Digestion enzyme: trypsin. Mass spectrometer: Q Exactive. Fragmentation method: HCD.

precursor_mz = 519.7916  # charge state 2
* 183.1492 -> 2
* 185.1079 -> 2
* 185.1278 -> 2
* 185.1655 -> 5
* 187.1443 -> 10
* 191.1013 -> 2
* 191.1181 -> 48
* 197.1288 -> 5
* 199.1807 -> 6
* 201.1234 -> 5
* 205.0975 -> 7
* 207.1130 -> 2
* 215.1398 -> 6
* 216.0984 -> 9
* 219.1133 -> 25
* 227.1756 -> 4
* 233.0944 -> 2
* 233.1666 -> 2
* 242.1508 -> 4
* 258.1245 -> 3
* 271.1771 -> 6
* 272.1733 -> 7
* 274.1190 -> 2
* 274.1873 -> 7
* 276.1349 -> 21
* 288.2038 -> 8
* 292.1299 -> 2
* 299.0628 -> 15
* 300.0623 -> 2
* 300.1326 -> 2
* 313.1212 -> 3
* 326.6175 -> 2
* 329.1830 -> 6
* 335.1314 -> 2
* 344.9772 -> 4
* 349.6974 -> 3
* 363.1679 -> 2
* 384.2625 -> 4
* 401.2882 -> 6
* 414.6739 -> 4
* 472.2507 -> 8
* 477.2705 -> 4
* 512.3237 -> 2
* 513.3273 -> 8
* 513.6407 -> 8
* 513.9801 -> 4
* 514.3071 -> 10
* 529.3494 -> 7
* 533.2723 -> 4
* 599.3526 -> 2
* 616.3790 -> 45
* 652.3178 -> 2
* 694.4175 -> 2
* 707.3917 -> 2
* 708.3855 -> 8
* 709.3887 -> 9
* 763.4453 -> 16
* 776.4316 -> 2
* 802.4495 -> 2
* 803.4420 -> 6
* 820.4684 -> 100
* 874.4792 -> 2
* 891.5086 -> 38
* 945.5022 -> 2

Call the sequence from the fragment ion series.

The uncharged mass of the precursor at m/z 519.7916 (2+) is 1037.569 Da.

The y series goes from the C-terminus, and its starting value is water plus a proton (19.018):
y2 288.2038: +269.1860 = a gap that could be L/I + R
y3 401.2882: +113.0844 = L/I
y4 529.3494: +128.0612 = Q
y5 616.3790: +87.0296 = S
y6 763.4453: +147.0663 = F
y7 820.4684: +57.0231 = G
y8 891.5086: +71.0402 = A
Step from the final y ion to the whole peptide (MH+): 147.07 = F

Stepping through the b ions from the N-terminus, beginning from a proton (1.007):
b2 219.1133: +218.1060 = a gap that could be A + F
b3 276.1349: +57.0216 = G

These singly charged ions give only part of the sequence: FAGFSQL(269.1860 Da). Read L as L or I.

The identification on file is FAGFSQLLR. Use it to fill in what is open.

LR accounts for the 269.1860 gap (calc. 269.185).
Calculated mass 1037.566 Da; observed 1037.569 Da.

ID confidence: very strong, 99%
Identified fragments: y2 288.2038, y3 401.2882, y4 529.3494, y5 616.3790, y6 763.4453, y7 820.4684, y8 891.5086, b2 219.1133, b3 276.1349, y2-NH3 271.1771, y3-NH3 384.2625, y4-NH3 512.3237, y5-NH3 599.3526, y7-NH3 803.4420, y8-NH3 874.4792, b3-H2O 258.1245, a2 191.1181, internal LL-CO 199.1807, internal GF 205.0975, internal SQ 216.0984, internal LL 227.1756, internal QL 242.1508, internal GFS-H2O 274.1190, internal GFS 292.1299, internal SQL 329.1830, internal FSQ 363.1679